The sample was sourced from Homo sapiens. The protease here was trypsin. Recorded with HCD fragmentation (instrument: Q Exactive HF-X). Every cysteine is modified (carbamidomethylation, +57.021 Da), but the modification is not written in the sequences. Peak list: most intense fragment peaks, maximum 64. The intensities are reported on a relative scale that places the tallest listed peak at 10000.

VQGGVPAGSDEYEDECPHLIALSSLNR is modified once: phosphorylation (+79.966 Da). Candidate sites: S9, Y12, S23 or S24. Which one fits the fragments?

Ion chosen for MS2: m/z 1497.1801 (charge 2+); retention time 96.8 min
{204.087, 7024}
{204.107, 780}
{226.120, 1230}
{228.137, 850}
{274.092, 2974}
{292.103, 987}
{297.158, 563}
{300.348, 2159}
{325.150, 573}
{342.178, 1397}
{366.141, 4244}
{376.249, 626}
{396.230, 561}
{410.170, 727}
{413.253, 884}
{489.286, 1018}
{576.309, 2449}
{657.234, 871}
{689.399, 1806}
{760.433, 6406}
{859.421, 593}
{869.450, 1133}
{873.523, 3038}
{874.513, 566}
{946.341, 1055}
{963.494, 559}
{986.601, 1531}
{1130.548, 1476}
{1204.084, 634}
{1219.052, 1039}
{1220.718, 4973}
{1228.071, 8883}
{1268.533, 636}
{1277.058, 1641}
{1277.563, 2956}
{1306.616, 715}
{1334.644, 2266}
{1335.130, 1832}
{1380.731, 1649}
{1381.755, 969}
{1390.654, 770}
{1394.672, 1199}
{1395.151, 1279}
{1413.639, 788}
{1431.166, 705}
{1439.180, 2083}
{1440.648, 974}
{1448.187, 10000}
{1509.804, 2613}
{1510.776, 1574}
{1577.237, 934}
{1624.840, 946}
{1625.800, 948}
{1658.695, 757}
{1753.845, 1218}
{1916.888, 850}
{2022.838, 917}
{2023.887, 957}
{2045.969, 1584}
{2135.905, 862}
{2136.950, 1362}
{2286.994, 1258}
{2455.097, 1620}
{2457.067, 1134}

It is on S9, making the peptide VQGGVPAGS[Phospho]DEYEDECPHLIALSSLNR. Ion(s) y16 at 1916.888 and y17 at 2045.969: match for S9, no match for Y12. ion(s): y7 at 760.433, y8 at 873.523 and y11 at 1220.718 | fits: S9 | does not fit: S23. The assignment to S9 agrees with y7 at 760.433, y8 at 873.523 and y11 at 1220.718, while the assignment to S24 does not.

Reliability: 0.99
Assigned peaks: 1448.19: parent-H3PO4^2 | 1228.07: y22-H3PO4^2 | 760.43: y7 | 1220.72: y11 | 873.52: y8 | 1277.56: y22^2+i | 1509.80: y13 | 576.31: y5 | 1334.64: y25-H3PO4^2 | 689.40: y6 | 1380.73: y12 | 1277.06: y22^2 | 2455.10: y22-H3PO4 | 2045.97: y17 | 986.60: y9 | 342.18: b4 | 2286.99: y20-H3PO4 | 226.12: int(PAG) | 1753.85: y15 | 489.29: y4 | 1624.84: y14 | 2022.84: b19-H3PO4 | 2135.91: b20-H3PO4 | 228.14: b2 | 1916.89: y16 | 1268.53: y22-NH3^2 | 325.15: b4-NH3